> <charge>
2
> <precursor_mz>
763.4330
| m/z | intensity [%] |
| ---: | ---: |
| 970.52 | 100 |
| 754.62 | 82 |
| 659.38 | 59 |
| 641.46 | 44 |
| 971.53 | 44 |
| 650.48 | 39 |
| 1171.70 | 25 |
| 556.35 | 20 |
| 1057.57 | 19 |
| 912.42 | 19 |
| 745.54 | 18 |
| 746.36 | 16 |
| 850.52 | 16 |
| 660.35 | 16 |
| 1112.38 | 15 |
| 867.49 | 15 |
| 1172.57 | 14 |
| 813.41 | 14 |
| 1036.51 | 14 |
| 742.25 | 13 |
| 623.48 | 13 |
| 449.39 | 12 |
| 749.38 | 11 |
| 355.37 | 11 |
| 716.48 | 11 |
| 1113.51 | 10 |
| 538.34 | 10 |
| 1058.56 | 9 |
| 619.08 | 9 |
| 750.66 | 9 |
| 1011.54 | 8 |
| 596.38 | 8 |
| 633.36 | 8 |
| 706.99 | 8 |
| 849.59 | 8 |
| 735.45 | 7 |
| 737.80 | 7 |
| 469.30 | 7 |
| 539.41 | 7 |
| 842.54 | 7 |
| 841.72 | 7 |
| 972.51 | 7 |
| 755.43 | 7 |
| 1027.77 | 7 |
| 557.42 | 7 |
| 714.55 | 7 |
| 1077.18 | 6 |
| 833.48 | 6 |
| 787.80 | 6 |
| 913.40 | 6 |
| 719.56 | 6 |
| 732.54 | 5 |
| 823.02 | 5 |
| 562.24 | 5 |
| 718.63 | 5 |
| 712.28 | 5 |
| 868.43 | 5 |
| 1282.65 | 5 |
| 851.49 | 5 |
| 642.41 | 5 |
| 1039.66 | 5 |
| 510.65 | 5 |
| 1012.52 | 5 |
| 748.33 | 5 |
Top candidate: LLQNSPITPLSQSK
Reliability: secure, 99%
PTMs: none
Calculated monoisotopic mass: 1524.8512 Da
Mass error: +0.2 ppm
Matched intensity: 65%
Order taken from the database: P6-T8, S11-K14
Fragment ions:
b3: 355.37
y4: 449.39
b4: 469.30
b5-18: 538.34
b5: 556.35
b5+i: 557.42
y5: 562.24
y12-18^2 or y6-18: 641.46
y12^2: 650.48
y6: 659.38
y6+i: 660.35
y13^2: 706.99
b7-17: 749.38
p-18^2: 754.62
b8-18: 849.59
b8-17: 850.52
b8-17+i: 851.49
b8: 867.49
b8+i: 868.43
y9: 970.52
y9+i: 971.53
y10-18: 1039.66
y10: 1057.57
y10+i: 1058.56
y11: 1171.70
y11+i: 1172.57
y12-17: 1282.65

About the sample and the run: The study covers Bathymodiolus thermophilus and Bathymodiolus azoricus. Sample conditions: material: gill tissue. Protein cleavage by trypsin. Expect fragment mass errors of up to 0.5 m/z.